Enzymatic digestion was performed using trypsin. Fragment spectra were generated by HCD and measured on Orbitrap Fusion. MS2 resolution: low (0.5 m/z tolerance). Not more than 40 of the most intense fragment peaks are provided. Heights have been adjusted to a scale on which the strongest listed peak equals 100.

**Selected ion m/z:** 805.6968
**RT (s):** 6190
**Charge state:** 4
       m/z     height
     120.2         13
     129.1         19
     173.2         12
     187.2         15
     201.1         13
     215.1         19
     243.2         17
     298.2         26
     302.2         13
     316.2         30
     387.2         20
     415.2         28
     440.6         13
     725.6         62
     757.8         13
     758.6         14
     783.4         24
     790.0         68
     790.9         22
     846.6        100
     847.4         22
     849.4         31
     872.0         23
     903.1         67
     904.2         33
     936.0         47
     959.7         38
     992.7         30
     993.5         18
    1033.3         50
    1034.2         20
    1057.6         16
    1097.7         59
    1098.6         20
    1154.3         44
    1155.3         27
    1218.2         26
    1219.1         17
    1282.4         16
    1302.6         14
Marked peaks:
| m/z | ion |
|---|---|
| 846.6 | y15^2 |
| 790.0 | y14^2 |
| 903.1 | y16^2 |
| 725.6 | y13^2 |
| 1097.7 | y19^2 |
| 1033.3 | y18^2 |
| 936.0 | y24^3 |
| 1154.3 | y20^2 |
| 959.7 | y17^2 |
| 316.2 | b3 |
| 415.2 | b4 |
| 1218.2 | y21^2 |
| 298.2 | b3-H2O |
| 387.2 | a4 |
| 1282.4 | y22^2 |
| 1302.6 | b11 |
| 201.1 | b2 |
| 120.2 | imm. F |
| 173.2 | a2 |
Top candidate: LSDVIEQQLEFLILEGTLRPGEKLPPER
How sure: good
Other contenders: -
Modifications: none; Calculated monoisotopic mass: 3218.7551 Da; Mass error: +0.9 ppm; Intensity explained: 63%; Order not shown by the fragments: L1-S2, I5-E6, G16-R28